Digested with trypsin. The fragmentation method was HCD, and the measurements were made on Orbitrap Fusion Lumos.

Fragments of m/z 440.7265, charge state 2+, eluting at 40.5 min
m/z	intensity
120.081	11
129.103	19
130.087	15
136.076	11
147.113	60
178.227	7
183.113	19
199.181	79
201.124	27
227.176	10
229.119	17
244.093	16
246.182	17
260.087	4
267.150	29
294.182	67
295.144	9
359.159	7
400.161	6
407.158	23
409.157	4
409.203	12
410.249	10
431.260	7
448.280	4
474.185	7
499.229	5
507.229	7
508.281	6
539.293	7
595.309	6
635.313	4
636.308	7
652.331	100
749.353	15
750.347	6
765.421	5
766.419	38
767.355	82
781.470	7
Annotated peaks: [(147.113, "y1 +K"), (246.182, "y2 +V"), (508.281, "y4 +FD"), (595.309, "y5 +S"), (652.331, "y6 +G"), (767.355, "y7 +D"), (229.119, "b2 +LD"), (129.103, "y1-H2O"), (130.087, "y1-NH3"), (635.313, "y6-NH3"), (749.353, "y7-H2O"), (201.124, "a2"), (260.087, "int DGS"), (407.158, "int DGSF"), (120.081, "immonium F")]
Call: LDGSFDVK
How sure: 99%
Mods: none; Matched intensity: 52%; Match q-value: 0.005; Order taken from the database: F5-D6